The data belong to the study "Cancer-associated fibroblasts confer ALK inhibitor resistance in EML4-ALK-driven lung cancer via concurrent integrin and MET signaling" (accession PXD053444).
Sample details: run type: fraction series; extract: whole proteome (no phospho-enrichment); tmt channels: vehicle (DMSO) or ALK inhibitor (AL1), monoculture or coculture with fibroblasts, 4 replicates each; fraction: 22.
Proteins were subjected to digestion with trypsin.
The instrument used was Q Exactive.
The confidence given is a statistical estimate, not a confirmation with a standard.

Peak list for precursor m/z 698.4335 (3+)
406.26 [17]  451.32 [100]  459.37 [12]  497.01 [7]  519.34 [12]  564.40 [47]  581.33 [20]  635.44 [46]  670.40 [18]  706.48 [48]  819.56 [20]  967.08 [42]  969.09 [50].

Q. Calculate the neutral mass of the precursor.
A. 2092.279 Da, from (m/z − 1.00728) × 3.

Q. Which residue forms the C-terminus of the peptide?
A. That is lysine (K).

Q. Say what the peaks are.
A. 451.32: y1, 564.40: y2, 635.44: y3, 706.48: y4, 819.56: y5, 406.26: b1, 519.34: b2, 581.33: b8++

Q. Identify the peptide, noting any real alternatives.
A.
  [TMTpro]-TIAARNTEILAALK[TMTpro] (prob. 0.99)

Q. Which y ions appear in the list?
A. y1, y2, y3, y4 and y5.